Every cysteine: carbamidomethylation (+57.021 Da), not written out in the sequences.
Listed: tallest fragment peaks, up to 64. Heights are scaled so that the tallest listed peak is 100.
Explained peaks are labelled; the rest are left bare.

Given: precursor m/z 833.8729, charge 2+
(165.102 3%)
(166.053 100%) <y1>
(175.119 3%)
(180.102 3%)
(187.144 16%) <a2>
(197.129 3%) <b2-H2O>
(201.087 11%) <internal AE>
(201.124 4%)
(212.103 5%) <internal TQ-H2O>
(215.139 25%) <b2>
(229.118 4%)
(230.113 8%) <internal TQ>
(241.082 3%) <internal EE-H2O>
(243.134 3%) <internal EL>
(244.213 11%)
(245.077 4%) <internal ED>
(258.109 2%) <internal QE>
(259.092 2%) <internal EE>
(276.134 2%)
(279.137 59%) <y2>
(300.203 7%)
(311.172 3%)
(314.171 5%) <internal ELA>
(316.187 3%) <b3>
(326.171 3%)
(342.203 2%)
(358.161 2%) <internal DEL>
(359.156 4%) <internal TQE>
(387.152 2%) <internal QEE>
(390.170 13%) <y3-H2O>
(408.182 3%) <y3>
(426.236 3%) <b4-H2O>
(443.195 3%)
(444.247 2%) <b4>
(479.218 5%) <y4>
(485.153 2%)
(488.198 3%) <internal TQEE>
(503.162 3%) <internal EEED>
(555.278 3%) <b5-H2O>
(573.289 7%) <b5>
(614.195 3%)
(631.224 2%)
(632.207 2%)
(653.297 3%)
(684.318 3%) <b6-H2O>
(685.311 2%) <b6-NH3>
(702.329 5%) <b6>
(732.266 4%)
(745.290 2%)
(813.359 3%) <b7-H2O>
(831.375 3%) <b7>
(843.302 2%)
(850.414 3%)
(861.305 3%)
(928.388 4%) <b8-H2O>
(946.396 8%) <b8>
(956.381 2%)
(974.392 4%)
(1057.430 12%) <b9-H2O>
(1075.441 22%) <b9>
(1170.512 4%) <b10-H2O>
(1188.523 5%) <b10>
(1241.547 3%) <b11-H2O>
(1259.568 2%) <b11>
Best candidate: TLTQEEEDELAELM[Oxidation]
Reliability: firm, 99%
Mass error: +1.3 ppm
Intensity explained: 82%
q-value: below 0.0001
Protein match: SNF7 family protein (EHI_169820, C4M1A5)
Species: Entamoeba histolytica
Measured neutral mass: 1665.731 Da
Order not fixed by the main ion series: T1-L2

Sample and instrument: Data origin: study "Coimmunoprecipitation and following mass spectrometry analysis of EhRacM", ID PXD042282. The sample was prepared from Entamoeba histolytica HM-1:IMSS. Sample details: strain: HM-1:IMSS; material: trophozoites; genotype: HA-EhRacM overexpression; treatment: DSP crosslinking; medium: BIS medium; extract: anti-HA co-immunoprecipitation eluate. The peptides result from digestion with trypsin. Analysis was carried out on Orbitrap Fusion Lumos.